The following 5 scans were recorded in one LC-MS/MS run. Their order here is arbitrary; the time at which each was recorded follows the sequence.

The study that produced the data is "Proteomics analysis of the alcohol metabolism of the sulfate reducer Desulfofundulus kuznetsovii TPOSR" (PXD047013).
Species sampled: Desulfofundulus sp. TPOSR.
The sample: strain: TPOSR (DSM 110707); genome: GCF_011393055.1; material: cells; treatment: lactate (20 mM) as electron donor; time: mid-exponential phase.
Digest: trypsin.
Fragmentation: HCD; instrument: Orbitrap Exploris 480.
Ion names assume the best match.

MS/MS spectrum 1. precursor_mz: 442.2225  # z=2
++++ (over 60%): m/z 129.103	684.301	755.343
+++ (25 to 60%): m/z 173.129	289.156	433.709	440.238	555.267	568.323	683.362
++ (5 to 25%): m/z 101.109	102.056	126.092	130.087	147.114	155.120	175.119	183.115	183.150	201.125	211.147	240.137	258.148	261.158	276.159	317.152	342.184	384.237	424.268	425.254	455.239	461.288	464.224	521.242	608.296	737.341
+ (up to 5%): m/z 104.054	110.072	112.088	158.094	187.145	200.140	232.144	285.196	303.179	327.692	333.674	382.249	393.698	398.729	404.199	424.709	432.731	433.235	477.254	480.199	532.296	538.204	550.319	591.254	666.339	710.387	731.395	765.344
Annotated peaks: 147.11: y1 +K, 276.16: y2 +E, 464.22: y4 +GM, 521.24: y5 +G, 684.30: y6 +Y, 755.34: y7 +A, 200.14: b2 +KA, 477.25: b5 +YGG, 608.30: b6 +M, 737.34: b7 +E, 129.10: y1-H2O, 130.09: y1-NH3, 258.15: y2-H2O, 183.12: b2-NH3, 591.25: b6-NH3, 101.11: a1, 433.71: p-NH3^2, 102.06: E immonium, 104.05: M immonium
Plausible peptides:
- KAYGGMEK (prob. 0.99)
Eluted at 7.9 min

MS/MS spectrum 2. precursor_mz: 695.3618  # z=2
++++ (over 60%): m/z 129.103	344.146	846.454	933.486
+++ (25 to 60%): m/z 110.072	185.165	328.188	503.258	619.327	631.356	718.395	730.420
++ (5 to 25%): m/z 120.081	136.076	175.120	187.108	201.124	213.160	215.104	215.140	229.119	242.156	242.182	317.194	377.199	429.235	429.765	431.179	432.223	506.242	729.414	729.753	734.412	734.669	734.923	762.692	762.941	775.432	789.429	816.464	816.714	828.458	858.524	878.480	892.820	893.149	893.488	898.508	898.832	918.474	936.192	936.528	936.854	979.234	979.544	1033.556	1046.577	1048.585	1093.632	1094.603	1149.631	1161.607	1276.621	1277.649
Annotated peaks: 175.12: y1 +R, 377.20: y3 +MA, 506.24: y4 +E, 619.33: y5 +L, 718.40: y6 +V, 789.43: y7 +A, 846.45: y8 +G, 933.49: y9 +S, 1046.58: y10 +L, 1161.61: y11 +D, 1276.62: y12 +D, 229.12: b2 +LD, 344.15: b3 +D, 201.12: a2, 431.18: internal-DDLS
Plausible peptides:
- LDDLSGAVLEMAR (prob. 0.99)
Eluted at 35.8 min

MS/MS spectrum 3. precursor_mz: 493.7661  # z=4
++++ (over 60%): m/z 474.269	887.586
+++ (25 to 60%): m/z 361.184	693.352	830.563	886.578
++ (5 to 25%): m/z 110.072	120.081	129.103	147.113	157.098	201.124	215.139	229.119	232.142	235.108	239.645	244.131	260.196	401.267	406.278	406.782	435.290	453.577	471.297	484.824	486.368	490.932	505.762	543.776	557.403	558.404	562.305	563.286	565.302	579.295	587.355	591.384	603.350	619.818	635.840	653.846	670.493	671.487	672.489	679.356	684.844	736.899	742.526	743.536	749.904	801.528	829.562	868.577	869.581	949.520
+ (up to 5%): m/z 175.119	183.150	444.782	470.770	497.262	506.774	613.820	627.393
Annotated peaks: 175.12: y1 +R, 232.14: y2 +G, 361.18: y3 +E, 474.27: y4 +I, 587.36: y5 +I, 229.12: b2 +DL, 505.76: b9^2, 562.31: b10^2 +I, 619.82: b11^2 +D, 693.35: b12^2 +F, 684.84: b12-NH3^2, 201.12: a2, 110.07: H immonium, 120.08: F immonium
Plausible peptides:
- DLAHKMGKEIDFIIEGR (prob. 0.99)
Probable second peptide in the scan: VGSALALLLK (2+, m/z 492.83): 147.11: y1, 157.10: b2, 244.13: b3, 260.20: y2, 486.37: y4, 557.40: y5, 670.49: y6
Eluted at 36.8 min

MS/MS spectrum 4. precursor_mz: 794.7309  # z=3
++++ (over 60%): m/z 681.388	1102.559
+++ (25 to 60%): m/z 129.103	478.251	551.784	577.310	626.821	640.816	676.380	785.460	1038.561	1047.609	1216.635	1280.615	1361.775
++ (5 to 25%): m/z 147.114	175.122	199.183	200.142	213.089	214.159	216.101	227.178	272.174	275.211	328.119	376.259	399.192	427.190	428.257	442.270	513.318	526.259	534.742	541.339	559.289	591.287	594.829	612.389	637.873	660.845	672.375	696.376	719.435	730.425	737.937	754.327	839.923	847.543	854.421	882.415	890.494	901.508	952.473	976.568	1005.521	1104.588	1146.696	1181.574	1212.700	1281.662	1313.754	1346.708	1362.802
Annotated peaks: 175.12: y1 +R, 478.25: y4 +GM[+15.9949]V, 577.31: y5 +V, 676.38: y6 +V, 890.49: y8 +DV, 1005.52: y9 +D, 1102.56: y10 +P, 551.78: y10^2, 200.14: b2 +AK, 754.33: b6, 882.42: b7 +K, 534.74: b9^2 +GE, 1181.57: b10 +L, 591.29: b10^2, 1280.62: b11 +V, 640.82: b11^2, 513.32: y5-CH4SO, 612.39: y6-CH4SO, 1216.64: b11-CH4SO, 854.42: a7, 328.12: internal-PDD, 427.19: internal-VPDD, 428.26: internal-KGEL, 526.26: internal-PDDVV
Plausible peptides:
- AKEYM[+15.9949]DKGELVPDDVVVGM[+15.9949]VR (prob. 0.99)
Eluted at 23.3 min

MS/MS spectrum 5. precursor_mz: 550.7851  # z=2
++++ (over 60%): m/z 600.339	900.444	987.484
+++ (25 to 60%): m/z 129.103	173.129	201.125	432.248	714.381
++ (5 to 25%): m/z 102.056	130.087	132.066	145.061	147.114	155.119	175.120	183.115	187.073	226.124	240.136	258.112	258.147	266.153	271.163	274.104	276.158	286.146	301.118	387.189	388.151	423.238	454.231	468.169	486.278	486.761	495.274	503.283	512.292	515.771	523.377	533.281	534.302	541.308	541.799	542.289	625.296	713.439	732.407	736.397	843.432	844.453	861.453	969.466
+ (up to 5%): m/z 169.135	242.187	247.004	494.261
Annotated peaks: 147.11: y1 +K, 276.16: y2 +E, 432.25: y4 +GV, 503.28: y5 +A, 600.34: y6 +P, 714.38: y7 +N, 843.43: y8 +E, 900.44: y9 +G, 987.48: y10 +S, 201.13: b2 +LS, 258.15: b3 +G, 387.19: b4 +E, 129.10: y1-H2O, 130.09: y1-NH3, 969.47: y10-H2O, 183.12: b2-H2O, 240.14: b3-H2O, 173.13: a2, 145.06: internal-SG, 187.07: internal-GE, 274.10: internal-SGE, 301.12: internal-GEN, 388.15: internal-SGEN, 454.23: internal-PAGVE, 102.06: E immonium
Plausible peptides:
- LSGENPAGVEK (prob. 0.99)
Eluted at 11.5 min